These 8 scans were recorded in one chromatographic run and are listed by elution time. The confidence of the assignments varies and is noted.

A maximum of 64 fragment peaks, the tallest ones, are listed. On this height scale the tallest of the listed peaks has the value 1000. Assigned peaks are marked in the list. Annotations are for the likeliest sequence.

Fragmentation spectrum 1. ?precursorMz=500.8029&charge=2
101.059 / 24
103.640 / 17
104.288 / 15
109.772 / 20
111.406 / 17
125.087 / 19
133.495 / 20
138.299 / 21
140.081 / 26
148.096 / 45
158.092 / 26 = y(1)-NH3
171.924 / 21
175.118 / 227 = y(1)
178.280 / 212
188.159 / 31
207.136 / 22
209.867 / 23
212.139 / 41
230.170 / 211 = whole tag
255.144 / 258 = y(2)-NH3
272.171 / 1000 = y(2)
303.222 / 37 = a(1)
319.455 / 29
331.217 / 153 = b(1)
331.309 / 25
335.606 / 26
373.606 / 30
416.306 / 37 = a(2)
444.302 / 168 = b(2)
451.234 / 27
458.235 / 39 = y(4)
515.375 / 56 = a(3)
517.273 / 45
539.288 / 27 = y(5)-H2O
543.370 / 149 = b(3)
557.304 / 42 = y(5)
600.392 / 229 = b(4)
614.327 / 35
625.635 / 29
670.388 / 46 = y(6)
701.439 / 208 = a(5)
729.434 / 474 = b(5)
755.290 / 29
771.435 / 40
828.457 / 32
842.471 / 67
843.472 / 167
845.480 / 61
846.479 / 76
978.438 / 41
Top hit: [+229.1629]-TLVGEPR
Assignment confidence: 99%
Elemental formula: C41[13C]4H78N11[15N]O13; Monoisotopic mass: 999.5916 Da; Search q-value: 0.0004; Peptide ends: one end was not made by the enzyme

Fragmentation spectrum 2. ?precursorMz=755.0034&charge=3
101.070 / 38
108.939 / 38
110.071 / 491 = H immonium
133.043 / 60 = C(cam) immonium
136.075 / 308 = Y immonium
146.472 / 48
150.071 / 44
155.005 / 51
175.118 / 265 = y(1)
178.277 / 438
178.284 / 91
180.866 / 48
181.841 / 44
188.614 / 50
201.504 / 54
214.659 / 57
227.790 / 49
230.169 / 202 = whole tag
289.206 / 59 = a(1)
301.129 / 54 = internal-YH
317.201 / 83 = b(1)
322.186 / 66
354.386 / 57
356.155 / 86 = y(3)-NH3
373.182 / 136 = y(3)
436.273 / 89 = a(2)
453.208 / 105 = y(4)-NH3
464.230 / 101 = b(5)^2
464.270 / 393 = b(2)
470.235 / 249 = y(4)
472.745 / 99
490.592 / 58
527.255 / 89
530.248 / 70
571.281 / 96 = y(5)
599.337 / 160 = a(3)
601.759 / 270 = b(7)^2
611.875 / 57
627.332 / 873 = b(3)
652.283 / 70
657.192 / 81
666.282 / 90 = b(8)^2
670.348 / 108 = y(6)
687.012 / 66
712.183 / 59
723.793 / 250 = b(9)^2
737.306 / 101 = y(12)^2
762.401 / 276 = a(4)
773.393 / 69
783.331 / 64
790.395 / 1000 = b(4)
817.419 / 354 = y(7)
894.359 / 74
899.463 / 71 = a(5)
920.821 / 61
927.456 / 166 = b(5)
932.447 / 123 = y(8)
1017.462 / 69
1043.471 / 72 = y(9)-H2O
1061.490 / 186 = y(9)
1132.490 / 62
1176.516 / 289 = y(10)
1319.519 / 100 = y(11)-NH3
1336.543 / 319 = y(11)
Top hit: [+229.1629]-SFYYHC[+57.0215]DEDFVTPS[-18.0106]ER
Assignment confidence: 65%
Also possible: [+229.1629]-SFYYHC[+57.0215]DEDFVTPSE[-18.0106]R - 25%
Localization is not certain.

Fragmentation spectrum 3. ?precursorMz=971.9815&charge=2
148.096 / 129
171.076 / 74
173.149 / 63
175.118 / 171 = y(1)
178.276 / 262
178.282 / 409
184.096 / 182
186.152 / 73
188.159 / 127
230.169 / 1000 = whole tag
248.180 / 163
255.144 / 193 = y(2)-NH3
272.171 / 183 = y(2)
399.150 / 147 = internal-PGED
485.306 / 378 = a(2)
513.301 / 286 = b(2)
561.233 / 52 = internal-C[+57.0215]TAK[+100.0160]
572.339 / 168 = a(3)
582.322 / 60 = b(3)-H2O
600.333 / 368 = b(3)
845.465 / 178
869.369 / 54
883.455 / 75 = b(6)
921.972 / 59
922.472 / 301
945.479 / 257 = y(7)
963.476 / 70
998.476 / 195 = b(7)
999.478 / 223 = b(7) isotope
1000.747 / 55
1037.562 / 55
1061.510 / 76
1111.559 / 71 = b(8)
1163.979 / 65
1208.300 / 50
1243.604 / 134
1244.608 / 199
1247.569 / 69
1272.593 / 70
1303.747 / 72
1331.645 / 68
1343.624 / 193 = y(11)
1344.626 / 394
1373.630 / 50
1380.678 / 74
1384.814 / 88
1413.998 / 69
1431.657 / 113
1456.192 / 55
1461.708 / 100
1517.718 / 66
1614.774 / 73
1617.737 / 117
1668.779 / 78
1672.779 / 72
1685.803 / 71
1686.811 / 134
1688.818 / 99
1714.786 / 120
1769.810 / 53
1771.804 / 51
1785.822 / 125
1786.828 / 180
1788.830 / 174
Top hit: [+229.1629]-PWSPGEDIC[+57.0215]TAK[+100.0160]PR
Assignment confidence: 90%
Elemental formula: C82[13C]4H132N21[15N]O27S; Monoisotopic mass: 1941.9458 Da; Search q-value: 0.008; Peptide ends: one end was not made by the enzyme

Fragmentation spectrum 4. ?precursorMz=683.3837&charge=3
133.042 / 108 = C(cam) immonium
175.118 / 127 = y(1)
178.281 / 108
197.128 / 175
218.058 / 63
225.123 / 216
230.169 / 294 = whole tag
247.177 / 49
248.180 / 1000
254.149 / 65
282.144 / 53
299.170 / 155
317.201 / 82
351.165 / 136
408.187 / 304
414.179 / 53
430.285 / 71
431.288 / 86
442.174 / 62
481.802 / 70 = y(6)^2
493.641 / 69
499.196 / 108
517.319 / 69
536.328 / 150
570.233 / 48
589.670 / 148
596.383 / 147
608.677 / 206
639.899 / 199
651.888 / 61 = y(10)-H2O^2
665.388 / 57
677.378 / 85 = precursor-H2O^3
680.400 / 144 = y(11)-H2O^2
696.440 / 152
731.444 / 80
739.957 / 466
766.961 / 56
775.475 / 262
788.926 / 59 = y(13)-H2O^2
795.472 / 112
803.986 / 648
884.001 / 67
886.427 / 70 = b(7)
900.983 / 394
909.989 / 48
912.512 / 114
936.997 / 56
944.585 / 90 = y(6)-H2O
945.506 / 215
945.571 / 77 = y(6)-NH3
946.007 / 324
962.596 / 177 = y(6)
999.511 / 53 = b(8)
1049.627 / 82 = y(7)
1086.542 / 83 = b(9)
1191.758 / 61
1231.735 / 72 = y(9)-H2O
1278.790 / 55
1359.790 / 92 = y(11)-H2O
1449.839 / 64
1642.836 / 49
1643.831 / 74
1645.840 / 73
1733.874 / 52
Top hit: [+229.1629]-Q[-17.0265]LGC[+57.0215]GASLSPSVK[+229.1629]FR
Assignment confidence: 35%

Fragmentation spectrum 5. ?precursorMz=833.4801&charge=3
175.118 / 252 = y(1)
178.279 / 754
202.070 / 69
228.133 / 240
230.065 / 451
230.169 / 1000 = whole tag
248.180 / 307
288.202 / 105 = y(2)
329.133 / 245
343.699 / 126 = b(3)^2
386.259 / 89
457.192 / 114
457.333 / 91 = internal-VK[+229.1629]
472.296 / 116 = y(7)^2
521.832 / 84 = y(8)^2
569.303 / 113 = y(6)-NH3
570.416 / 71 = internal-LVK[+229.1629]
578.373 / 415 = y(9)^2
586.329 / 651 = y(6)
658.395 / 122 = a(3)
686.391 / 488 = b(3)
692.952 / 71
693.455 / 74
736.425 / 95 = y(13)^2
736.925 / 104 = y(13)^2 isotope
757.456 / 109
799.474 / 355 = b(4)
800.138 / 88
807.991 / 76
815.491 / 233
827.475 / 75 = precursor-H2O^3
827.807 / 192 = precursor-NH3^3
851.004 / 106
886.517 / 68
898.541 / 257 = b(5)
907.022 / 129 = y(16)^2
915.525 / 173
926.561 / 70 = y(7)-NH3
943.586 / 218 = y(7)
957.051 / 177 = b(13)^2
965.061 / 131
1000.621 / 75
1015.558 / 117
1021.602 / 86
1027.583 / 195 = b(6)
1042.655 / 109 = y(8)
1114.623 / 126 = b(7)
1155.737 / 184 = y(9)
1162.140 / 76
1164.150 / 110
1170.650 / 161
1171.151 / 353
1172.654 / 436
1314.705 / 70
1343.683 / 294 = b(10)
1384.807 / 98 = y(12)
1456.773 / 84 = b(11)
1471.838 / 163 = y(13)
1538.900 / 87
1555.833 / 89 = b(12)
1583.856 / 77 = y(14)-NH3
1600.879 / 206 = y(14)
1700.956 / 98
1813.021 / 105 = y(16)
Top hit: [+229.1629]-EVK[+100.0160]LVESGGDLVK[+229.1629]PGGSLR
Assignment confidence: 45%
Also possible: [+229.1629]-EVK[+100.0160]LVESGGDLVK[+229.1629]PGGSIR - 45%
I/L variants: identical fragment masses.

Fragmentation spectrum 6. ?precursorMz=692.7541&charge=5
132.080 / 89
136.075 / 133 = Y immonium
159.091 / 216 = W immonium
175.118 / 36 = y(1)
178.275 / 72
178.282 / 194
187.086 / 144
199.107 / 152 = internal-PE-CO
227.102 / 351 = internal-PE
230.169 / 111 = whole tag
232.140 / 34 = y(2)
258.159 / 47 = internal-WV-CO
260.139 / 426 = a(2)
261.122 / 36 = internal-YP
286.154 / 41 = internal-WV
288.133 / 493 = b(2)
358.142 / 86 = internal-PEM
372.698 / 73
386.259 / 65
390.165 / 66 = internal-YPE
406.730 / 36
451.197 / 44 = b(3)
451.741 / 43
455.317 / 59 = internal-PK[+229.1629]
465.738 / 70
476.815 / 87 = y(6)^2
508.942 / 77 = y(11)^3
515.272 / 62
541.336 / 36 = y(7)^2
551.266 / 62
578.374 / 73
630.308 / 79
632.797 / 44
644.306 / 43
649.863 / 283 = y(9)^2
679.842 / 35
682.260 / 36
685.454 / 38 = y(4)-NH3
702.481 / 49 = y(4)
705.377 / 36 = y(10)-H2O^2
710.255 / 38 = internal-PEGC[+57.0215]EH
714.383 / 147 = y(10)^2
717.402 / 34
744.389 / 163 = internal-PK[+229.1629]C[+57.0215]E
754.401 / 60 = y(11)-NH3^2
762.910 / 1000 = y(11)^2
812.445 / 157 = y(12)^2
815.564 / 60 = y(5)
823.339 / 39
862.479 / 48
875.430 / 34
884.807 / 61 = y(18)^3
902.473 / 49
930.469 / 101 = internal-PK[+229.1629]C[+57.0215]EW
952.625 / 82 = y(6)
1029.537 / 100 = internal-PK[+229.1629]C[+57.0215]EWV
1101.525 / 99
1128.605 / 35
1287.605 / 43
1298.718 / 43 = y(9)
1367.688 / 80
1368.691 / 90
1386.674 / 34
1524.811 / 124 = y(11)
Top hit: TWYPEMPK[+229.1629]C[+57.0215]EWVVPEGC[+57.0215]EHILK[+229.1629]GR
Assignment confidence: 99%
Elemental formula: C151[13C]8H241N37[15N]2O41S3; Monoisotopic mass: 3458.7343 Da; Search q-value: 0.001

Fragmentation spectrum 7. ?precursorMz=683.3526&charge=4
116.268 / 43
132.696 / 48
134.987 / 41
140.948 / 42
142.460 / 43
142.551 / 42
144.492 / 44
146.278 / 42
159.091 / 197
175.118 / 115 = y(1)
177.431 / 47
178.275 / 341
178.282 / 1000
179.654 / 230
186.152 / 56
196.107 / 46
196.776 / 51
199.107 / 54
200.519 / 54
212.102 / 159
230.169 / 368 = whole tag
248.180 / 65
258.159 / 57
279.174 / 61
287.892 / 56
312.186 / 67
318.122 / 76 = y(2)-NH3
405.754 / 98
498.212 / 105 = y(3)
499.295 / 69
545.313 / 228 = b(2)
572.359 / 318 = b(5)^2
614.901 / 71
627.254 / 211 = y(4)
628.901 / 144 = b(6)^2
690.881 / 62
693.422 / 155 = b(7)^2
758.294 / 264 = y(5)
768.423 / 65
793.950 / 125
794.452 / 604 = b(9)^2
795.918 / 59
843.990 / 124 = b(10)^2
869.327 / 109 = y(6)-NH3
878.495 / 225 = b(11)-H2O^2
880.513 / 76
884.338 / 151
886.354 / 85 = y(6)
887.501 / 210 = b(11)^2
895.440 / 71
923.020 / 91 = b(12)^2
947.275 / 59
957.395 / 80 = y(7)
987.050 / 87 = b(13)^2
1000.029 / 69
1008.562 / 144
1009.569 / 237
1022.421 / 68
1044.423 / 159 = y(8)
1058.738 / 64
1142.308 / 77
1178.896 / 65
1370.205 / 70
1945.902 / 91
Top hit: [+229.1629]-SK[+100.0160]IQK[+229.1629]LESDVSAQMEYC[+57.0215]R
Assignment confidence: 80%

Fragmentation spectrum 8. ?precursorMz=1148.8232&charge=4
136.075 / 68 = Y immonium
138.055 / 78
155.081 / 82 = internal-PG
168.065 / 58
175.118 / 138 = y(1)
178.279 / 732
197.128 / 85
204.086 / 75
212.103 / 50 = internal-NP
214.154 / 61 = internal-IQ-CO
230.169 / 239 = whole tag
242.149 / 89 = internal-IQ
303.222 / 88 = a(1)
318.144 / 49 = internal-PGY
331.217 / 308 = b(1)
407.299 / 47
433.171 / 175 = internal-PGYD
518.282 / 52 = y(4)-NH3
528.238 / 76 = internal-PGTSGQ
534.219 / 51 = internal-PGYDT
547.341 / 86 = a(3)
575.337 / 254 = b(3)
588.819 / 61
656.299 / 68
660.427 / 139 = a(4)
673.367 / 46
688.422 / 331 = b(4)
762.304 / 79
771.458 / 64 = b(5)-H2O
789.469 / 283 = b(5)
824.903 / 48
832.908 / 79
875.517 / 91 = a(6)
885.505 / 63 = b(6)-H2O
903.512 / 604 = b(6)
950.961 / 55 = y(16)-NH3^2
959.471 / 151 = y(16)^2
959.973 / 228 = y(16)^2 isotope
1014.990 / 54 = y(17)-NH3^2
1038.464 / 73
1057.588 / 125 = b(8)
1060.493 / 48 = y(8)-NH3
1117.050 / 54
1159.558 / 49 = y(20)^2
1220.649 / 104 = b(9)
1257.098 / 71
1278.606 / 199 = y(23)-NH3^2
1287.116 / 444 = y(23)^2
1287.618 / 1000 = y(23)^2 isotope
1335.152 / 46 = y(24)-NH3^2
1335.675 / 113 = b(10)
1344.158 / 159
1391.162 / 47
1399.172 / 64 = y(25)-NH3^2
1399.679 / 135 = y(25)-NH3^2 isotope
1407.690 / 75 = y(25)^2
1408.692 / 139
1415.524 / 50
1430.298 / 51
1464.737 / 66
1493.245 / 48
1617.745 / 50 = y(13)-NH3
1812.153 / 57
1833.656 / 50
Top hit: [+229.1629]-TPFITNPGYDTGNGIQLPGTSGQQPSVGQQMIFEEHGFRR with an M+1 precursor
Assignment confidence: 85%
Elemental formula: C199[13C]4H309N56[15N]O63S; Monoisotopic mass: 4590.2553 Da; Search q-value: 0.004

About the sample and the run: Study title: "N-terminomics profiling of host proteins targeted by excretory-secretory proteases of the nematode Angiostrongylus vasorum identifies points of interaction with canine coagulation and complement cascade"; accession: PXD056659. Species in the dataset: Canis lupus familiaris and Angiostrongylus vasorum. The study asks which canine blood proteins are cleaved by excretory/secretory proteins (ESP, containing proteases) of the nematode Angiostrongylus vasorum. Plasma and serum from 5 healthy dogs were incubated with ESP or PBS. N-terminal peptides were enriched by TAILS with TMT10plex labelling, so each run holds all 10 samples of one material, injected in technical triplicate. ProteoMiner enrichment, reduction/alkylation, TMT10plex N-terminal labelling, pooling, trypsin digestion, HPG-ALD polymer negative selection (TAILS), C18 cleanup; nanoLC C18 Orbitrap Fusion Lumos DDA, HCD, positive mode. The sample: material: plasma (citrate); health: healthy; tmt channels: Angiostrongylus vasorum ESP-treated and PBS control, 5 dogs each; extract: post-polymer N-terminal peptides (TAILS). The proteins underwent trypsin digestion. How were the spectra acquired? On Orbitrap Fusion Lumos, using HCD.